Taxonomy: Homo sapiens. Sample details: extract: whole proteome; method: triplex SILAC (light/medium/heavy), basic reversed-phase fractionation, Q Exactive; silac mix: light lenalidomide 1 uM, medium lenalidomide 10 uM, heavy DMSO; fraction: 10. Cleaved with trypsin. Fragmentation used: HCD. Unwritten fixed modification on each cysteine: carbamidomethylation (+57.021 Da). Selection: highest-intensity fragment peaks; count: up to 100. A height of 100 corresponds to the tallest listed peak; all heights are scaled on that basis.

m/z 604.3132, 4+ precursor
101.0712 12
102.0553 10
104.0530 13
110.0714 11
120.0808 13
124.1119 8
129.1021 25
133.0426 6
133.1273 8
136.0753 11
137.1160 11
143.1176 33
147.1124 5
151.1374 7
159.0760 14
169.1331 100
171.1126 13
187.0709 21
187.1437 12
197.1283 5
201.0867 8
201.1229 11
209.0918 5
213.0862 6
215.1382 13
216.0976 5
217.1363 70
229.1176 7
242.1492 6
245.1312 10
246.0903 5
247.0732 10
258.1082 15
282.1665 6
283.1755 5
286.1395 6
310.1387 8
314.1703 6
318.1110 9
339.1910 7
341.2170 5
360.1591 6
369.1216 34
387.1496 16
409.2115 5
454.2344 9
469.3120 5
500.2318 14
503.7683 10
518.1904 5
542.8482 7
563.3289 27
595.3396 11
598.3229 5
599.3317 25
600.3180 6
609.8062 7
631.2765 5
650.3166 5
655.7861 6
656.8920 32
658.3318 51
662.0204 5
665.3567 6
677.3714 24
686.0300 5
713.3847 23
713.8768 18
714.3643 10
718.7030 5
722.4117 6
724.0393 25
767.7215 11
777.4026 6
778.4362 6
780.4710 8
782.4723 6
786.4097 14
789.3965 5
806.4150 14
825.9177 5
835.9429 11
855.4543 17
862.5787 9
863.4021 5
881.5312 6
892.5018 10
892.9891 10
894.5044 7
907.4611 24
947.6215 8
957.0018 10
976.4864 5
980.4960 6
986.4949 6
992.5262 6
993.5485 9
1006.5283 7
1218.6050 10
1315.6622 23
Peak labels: {"y1 +K": 147.1124, "y4 +PYR": 563.3289, "y4 2+": 282.1665, "y5 +N": 677.3714, "y5 2+": 339.1910, "y6 +E": 806.4150, "y7 +T": 907.4611, "y7 2+": 454.2344, "y8 +V": 1006.5283, "y8 2+": 503.7683, "y10 +PD": 1218.6050, "y10 2+": 609.8062, "y11 +P": 1315.6622, "y11 2+": 658.3318, "y13 2+ +KQ": 786.4097, "y14 2+ +V": 835.9429, "y16 2+ +EL": 957.0018, "y17 2+ +A": 992.5262, "y17 3+": 662.0204, "y19 3+ +DA": 724.0393, "y20 3+ +M": 767.7215, "b2 +LM": 245.1312, "b3 +D": 360.1591, "b6 +AAE": 631.2765, "y1-H2O": 129.1021, "y13-H2O 2+": 777.4026, "a2": 217.1363, "int(DAA)": 258.1082, "int(PPD)": 310.1387, "int(AEL)": 314.1703, "int(MDA)": 318.1110, "int(DAAE)": 387.1496, "int(LVKQ)": 469.3120, "imm. Q": 101.0712, "imm. E": 102.0553, "imm. M": 104.0530, "imm. Y": 136.0753}
Candidate: LMDAAELVKQPPDVTENPYRK [high, 99%]
Chemical formula: C106H172N28O34S | Calculated monoisotopic mass: 2413.2311 Da | Precursor error: -3.1 ppm | Intensity explained: 43% | Backbone bonds with an ion: 16 of 20 | Taxon: Homo sapiens | Precursor neutral mass: 2413.224 Da